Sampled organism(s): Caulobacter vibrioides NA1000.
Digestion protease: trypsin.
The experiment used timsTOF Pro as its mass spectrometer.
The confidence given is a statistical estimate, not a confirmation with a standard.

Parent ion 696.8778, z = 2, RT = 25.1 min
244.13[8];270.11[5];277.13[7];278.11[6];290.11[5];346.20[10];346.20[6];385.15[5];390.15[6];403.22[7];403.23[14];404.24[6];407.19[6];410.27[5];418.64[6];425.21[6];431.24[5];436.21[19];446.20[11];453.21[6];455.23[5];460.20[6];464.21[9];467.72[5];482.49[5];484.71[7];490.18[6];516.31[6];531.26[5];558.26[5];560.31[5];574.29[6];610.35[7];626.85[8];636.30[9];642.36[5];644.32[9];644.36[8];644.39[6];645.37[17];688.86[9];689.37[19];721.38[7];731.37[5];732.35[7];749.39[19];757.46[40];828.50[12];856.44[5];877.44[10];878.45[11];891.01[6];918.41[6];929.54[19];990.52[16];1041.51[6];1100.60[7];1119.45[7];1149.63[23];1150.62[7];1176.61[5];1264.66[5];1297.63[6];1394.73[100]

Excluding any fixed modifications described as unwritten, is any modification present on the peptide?
None to report.

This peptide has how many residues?
Its length is 14 residues.

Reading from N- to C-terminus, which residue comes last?
K = lysine.

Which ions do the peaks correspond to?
{"346.20": "y4", "403.23": "y5 +G", "516.31": "y6 +L", "644.36": "y7 +Q", "757.46": "y8 +L", "828.50": "y9 +A", "929.54": "y10 +T", "1149.63": "y12 +GY", "1264.66": "y13 +D", "244.13": "b2 +KD", "464.21": "b4 +GY", "636.30": "b6 +TA", "749.39": "b7 +L", "877.44": "b8 +Q", "990.52": "b9 +L", "446.20": "b4-H2O", "731.37": "b7-H2O", "732.35": "b7-NH3"}

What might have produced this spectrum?
* KDGYTALQLGAGAK | 0.99

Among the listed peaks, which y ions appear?
y4, y5, y6, y7, y8, y9, y10, y12 and y13.

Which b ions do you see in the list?
b2, b4, b6, b7, b8 and b9.